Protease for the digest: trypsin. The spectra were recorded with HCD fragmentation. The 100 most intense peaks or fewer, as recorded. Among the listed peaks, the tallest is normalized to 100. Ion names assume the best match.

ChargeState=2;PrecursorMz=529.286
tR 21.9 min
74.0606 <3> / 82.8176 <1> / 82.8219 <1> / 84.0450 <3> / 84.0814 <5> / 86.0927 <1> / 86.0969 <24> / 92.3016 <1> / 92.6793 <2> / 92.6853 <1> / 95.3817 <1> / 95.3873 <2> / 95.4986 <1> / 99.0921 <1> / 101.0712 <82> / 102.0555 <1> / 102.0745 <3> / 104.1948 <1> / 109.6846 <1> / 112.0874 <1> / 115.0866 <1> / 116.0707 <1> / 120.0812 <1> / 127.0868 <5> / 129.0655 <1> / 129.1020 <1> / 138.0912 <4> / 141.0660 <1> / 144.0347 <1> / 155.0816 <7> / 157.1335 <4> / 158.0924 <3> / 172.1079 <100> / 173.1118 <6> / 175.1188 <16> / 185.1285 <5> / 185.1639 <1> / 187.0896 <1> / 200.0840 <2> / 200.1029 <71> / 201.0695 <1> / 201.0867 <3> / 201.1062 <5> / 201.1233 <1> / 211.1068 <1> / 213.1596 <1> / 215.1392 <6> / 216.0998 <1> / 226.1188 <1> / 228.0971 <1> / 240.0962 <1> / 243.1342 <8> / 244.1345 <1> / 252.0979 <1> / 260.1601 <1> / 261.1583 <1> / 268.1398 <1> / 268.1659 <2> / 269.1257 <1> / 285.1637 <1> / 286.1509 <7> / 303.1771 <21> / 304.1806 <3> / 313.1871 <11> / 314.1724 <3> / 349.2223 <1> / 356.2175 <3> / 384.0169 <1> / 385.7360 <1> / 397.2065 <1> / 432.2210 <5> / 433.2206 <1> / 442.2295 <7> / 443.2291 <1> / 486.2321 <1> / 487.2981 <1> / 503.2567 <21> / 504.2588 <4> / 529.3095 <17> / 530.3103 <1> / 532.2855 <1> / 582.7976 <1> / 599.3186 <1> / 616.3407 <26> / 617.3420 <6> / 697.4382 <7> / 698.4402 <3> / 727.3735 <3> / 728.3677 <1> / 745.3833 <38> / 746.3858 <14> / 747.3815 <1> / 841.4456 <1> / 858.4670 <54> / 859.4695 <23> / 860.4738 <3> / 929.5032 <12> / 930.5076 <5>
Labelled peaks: 175.1188 y1; 303.1771 y2; 432.2210 y3; 503.2567 y4; 616.3407 y5; 745.3833 y6; 858.4670 y7; 929.5032 y8; 129.0655 b1; 200.1029 b2; 313.1871 b3; 442.2295 b4; 158.0924 y1-17; 286.1509 y2-17; 486.2321 y4-17; 599.3186 y5-17; 727.3735 y6-18; 841.4456 y7-17; 101.0712 a1; 172.1079 a2; 157.1335 int AL-28; 185.1285 int AL; 201.0867 int AE; 215.1392 int LE-28; 243.1342 int LE; 314.1724 int ALE; 356.2175 int LEL; 84.0450 E-18 immonium; 86.0969 L/I immonium; 102.0555 E immonium; 112.0874 R-17 immonium; 102.0745 a1 13C; 173.1118 a2 13C; 201.1062 b2 13C; 304.1806 y2 13C; 433.2206 y3 13C; 443.2291 b4 13C; 504.2588 y4 13C; 617.3420 y5 13C; 746.3858 y6 13C; 859.4695 y7 13C; 860.4738 y7 13C2; 930.5076 y8 13C
Proposed peptide: (cam)-AALELAEQR (85%)
Modified residues: carbamidomethylation on the N-terminus
Cleavages seen: 8 of 8
Residues the ladder does not order: none